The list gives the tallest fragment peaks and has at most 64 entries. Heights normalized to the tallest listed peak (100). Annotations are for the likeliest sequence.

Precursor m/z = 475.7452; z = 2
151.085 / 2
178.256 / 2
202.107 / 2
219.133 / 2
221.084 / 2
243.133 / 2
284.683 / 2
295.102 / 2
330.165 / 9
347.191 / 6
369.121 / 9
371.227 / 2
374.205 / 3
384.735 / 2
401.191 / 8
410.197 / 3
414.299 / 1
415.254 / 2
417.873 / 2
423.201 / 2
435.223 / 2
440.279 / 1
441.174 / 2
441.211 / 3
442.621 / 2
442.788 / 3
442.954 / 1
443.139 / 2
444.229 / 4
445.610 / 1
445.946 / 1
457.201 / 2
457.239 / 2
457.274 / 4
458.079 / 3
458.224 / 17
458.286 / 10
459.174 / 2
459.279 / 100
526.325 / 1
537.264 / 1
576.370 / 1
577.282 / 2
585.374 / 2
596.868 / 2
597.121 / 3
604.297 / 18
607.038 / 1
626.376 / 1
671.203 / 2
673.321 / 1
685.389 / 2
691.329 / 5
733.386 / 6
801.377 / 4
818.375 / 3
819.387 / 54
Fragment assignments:
243.133	y2-NH3
330.165	y3-NH3
347.191	y3
374.205	b3
457.239	b4-H2O
458.224	y4-H2O
577.282	y5
604.297	b5
673.321	b6-H2O
691.329	b6
801.377	b7-H2O
819.387	b7
Putative peptide: YPLTESQL
P(correct): 98%
Alternatives: none close
PTMs: none; Theoretical neutral mass: 949.4757 Da; Cleavages seen: 4 of 7; Protein: Transcription factor NF-E2 45 kDa subunit (NFE2, Q16621); Position in protein: 257-264; Species: Homo sapiens; Neutral mass: 949.476 Da; Order taken from the database: Y1-L3, T4-E5

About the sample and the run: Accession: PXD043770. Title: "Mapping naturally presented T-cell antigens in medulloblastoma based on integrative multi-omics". The sample under study is from Homo sapiens. Tissue lysed in CHAPS buffer; HLA-I (W6/32) and HLA-II (Tü39/L243) immunoaffinity purification, TFA elution, ultrafiltration; some ZipTip C18 desalted, others direct injection; label-free DDA on Orbitrap Fusion Lumos. Sample conditions: material: brain tumor tissue; clinical group: medulloblastoma; extract: HLA class I immunoprecipitation (W6/32). The peptides under study were measured in the absence of a protease digestion step. Mass spectrometer Orbitrap Fusion Lumos, fragmentation CID.